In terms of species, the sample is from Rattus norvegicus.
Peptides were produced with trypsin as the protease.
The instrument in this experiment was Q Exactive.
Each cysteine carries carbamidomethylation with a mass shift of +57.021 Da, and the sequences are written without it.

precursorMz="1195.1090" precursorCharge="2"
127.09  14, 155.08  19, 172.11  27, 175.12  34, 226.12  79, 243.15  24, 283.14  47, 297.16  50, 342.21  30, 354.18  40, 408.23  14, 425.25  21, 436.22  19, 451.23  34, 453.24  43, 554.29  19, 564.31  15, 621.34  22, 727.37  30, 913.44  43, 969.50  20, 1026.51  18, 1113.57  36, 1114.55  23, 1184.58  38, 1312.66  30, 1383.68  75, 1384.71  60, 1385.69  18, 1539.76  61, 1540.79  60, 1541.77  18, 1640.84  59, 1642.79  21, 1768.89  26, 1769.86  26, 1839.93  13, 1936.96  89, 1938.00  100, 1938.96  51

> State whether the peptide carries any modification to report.
Modifications to report: none.

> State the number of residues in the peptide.
Peptide length = 23 residues.

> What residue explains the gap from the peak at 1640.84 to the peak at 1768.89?
The observed gap, 128.05, agrees with the residue mass of glutamine (Q), 128.06.

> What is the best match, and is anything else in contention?
#1 VAGPQPAQTGVAQASLGEYLFER | high

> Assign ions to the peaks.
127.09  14 GP-28 internal, 155.08  19 GP internal, 172.11  27 n/a, 175.12  34 y1, 226.12  79 PQ internal, 243.15  24 n/a, 283.14  47 n/a, 297.16  50 n/a, 342.21  30 n/a, 354.18  40 AGPQ internal, 408.23  14 n/a, 425.25  21 n/a, 436.22  19 b5-17, 451.23  34 y3, 453.24  43 b5, 554.29  19 n/a, 564.31  15 y4, 621.34  22 b7, 727.37  30 y5, 913.44  43 y7, 969.50  20 n/a, 1026.51  18 y8, 1113.57  36 y9, 1114.55  23 n/a, 1184.58  38 y10, 1312.66  30 y11, 1383.68  75 y12, 1384.71  60 n/a, 1385.69  18 n/a, 1539.76  61 y14, 1540.79  60 n/a, 1541.77  18 n/a, 1640.84  59 y15, 1642.79  21 n/a, 1768.89  26 y16, 1769.86  26 n/a, 1839.93  13 y17, 1936.96  89 y18, 1938.00  100 n/a, 1938.96  51 b20

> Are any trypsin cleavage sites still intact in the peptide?
It has none.

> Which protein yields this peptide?
Ferritin light chain 1 (Ftl1, P02793), residues 155 to 177; number of other genes with the same peptide: 5.

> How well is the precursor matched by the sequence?
Error -1.6 ppm vs. calculated m/z 1195.1110.

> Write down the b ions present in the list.
b5, b7 and b20.